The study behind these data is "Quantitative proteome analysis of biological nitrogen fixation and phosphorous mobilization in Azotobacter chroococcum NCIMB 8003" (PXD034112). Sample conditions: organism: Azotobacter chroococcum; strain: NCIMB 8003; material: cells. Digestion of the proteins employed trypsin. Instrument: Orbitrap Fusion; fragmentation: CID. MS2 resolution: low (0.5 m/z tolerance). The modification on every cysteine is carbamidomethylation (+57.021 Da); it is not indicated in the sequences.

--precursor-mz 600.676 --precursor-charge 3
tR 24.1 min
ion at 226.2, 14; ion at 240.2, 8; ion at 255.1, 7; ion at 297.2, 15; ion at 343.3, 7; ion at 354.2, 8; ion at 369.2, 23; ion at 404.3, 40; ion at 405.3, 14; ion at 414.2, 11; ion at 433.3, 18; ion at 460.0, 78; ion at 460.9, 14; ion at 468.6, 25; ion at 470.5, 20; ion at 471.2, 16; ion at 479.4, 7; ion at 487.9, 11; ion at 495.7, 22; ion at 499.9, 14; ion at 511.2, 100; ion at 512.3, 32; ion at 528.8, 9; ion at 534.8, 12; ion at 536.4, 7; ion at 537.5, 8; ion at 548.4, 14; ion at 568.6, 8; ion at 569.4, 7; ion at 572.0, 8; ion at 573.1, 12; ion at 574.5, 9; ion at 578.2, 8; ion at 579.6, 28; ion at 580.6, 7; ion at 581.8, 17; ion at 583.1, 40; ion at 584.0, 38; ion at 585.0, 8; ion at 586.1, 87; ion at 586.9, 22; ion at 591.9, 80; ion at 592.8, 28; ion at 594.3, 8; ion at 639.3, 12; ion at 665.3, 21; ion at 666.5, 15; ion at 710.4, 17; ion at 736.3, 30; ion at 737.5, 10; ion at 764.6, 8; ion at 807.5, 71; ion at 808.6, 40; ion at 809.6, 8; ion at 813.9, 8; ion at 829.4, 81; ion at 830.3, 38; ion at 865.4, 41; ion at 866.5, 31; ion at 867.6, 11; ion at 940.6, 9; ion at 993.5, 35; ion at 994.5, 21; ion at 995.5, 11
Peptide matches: {"TPRPAAAAEQPAKPAAPR": "99%"}
Share of listed intensity explained: 39%
Bonds covered: 11 of 17
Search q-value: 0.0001
Precursor neutral mass: 1799.006 Da
Fragment annotation: y2-NH3 (255.1), y3 (343.3), y8(2+) (404.3), y4 (414.2), b9(2+) (433.3), y9(2+) (468.6), y5 (511.2), y5 M+1 (512.3), y11(2+) (568.6), b12(2+) (581.8), b6 (594.3), y6 (639.3), b7 (665.3), y7 (710.4), b8 (736.3), b8 M+1 (737.5), y8 (807.5), y8 M+1 (808.6), b17(2+) (813.9), b9 (865.4), b10 (993.5), b10 M+1 (994.5)